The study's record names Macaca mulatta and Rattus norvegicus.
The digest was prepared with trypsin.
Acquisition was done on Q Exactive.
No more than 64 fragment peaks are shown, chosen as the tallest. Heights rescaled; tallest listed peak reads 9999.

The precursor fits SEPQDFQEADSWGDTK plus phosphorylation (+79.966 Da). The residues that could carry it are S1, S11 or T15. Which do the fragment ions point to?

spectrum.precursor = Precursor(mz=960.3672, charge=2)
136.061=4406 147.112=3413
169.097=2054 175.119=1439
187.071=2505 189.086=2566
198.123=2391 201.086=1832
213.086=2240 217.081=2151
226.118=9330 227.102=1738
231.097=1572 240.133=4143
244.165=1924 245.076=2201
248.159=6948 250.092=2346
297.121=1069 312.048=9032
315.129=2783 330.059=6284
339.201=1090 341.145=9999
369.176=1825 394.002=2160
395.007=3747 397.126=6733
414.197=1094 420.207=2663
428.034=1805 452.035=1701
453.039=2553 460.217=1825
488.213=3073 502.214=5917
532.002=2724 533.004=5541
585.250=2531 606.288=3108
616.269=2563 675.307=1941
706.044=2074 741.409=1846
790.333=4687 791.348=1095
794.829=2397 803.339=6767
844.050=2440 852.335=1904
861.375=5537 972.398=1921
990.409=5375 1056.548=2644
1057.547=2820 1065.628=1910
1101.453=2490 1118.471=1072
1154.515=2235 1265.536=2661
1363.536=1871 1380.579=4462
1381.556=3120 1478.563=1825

S11 accounts for y_2 at 248.159, y_4 at 420.207 and y_5 at 606.288, which T15 cannot do. S11 fits b_2 at 217.081, y_14 2+ at 852.335 and y_11 at 1363.536; the alternative, S1, fails to. The modification lies on S11, hence SEPQDFQEADS[+79.9663]WGDTK.

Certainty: 0.99
Fragment matches:
  147.112 y_1
  189.086 a_2
  217.081 b_2
  248.159 y_2
  341.145 PQD internal
  420.207 y_4
  488.213 PQDF internal
  606.288 y_5
  616.269 PQDFQ internal
  675.307 y_6-H3PO4
  790.333 y_7-H3PO4
  803.339 y_14-H3PO4 2+
  852.335 y_14 2+
  861.375 y_8-H3PO4
  990.409 y_9-H3PO4
  1118.471 y_10-H3PO4
  1265.536 y_11-H3PO4
  1363.536 y_11
  1380.579 y_12-H3PO4
  1478.563 y_12